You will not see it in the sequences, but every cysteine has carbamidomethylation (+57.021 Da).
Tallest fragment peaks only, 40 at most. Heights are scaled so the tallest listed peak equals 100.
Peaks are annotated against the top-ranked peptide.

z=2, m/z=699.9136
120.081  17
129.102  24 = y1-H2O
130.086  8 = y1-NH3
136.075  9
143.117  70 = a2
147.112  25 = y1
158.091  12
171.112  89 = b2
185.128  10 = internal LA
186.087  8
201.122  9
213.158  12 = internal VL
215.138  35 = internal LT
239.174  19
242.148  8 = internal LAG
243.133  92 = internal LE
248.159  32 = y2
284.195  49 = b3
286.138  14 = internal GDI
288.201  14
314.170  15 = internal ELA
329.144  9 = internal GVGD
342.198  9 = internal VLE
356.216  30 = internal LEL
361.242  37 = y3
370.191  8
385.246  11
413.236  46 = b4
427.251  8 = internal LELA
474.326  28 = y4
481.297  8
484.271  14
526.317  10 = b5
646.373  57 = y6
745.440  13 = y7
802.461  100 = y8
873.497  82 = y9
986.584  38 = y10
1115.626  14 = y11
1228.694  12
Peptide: AVLELAGVGDILTK
Reliability: confident
Precursor error: -0.2 ppm
Backbone bonds with an ion: 11 of 13
Precursor neutral mass: 1397.813 Da
Residues the ladder does not order: A1-V2, G9-D10

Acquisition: Proteins were proteolysed with trypsin. MS/MS acquired on Q Exactive. Where isotope peaks gave a fragment's charge, it was converted to its singly charged m/z.